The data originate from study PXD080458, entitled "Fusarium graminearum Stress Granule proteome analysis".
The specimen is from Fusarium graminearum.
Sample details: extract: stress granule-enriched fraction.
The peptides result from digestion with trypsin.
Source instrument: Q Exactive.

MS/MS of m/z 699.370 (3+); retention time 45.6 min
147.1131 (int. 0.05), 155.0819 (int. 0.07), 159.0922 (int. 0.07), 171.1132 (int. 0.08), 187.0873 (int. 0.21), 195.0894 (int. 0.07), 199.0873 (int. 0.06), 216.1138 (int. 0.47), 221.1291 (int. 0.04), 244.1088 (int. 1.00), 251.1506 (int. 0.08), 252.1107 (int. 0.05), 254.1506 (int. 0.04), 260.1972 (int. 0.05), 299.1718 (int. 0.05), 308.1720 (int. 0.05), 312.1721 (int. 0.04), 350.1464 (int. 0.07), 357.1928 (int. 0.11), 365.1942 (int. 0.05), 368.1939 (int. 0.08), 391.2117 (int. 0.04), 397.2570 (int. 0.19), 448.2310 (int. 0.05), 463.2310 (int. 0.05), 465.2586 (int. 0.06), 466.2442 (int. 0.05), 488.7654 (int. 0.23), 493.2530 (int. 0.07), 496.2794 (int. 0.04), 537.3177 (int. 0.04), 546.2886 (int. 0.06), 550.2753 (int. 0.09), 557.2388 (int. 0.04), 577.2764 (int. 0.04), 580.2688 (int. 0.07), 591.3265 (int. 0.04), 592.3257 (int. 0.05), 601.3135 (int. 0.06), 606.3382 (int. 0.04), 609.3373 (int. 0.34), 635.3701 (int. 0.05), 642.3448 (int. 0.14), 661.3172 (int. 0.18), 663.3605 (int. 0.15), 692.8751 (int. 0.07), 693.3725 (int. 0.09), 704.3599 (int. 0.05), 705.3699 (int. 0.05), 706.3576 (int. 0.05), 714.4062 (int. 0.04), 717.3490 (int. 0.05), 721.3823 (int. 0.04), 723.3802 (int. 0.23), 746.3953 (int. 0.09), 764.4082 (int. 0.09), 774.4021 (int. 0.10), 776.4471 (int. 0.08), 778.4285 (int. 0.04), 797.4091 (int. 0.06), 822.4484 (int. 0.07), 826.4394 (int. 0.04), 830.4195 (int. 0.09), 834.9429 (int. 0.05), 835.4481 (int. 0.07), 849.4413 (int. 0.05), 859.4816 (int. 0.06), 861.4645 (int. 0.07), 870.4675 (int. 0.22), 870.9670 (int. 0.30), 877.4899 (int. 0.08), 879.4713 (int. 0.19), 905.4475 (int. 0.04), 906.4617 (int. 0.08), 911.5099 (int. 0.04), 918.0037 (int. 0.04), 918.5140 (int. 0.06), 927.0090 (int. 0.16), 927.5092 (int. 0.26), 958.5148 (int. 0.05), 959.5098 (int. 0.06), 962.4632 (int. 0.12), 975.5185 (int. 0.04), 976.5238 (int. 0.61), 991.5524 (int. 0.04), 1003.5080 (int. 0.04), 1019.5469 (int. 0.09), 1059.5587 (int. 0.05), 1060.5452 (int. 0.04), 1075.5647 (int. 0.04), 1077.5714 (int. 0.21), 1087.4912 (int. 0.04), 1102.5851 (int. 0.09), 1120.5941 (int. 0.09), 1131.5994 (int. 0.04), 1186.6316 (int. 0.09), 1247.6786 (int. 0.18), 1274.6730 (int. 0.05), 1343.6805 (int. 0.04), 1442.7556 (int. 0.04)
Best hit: GWIANLGHGITPGVNPDHLK (confident)
PTMs: none
Formula: C95H146N28O26
Theoretical neutral mass: 2095.0963 Da
Cleavages seen: 16 of 19
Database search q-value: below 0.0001
From protein: Uroporphyrinogen decarboxylase (FUG_LOCUS580641, A0A2H3FUA0)
Residues: 334-353
Species: Gibberella zeae
Measured neutral mass: 2095.088 Da
Stretches of unproven order: G1-W2, N5-L6, P16-D17
Interpreted peaks:
147.11: y1
155.08: int(PG)
159.09: immonium W
171.11: int(LG)
195.09: int(GH)
216.11: a2
244.11: b2
251.15: int(HL)
252.11: int(GHG)
254.15: int(PGV)
260.20: y2
299.17: int(IAN)
308.17: int(LGH)
350.15: int(PDH)
357.19: b3
365.19: int(LGHG)
368.19: int(PGVN)
397.26: y3
463.23: int(PDHL)
488.77: y9 2+
591.33: y5-H2O
609.34: y5
692.88: y13 2+
693.37: precursor-H2O 3+
705.37: y6-H2O
706.36: y6-NH3
721.38: y14 2+
723.38: y6
822.45: y7
826.44: y16-NH3 2+
834.94: y16 2+
835.45: y16 2+ isotope
849.44: b8
861.46: y8-H2O
870.47: y17 2+
870.97: y17 2+ isotope
879.47: y8
906.46: b9
918.00: y18-H2O 2+
927.01: y18 2+
927.51: y18 2+ isotope
958.51: y9-H2O
959.51: y9-H2O isotope
976.52: y9
991.55: a10
1019.55: b10
1059.56: y10-H2O
1060.55: y10-NH3
1077.57: y10
1102.59: b11-H2O
1120.59: b11
1247.68: y12
1274.67: b13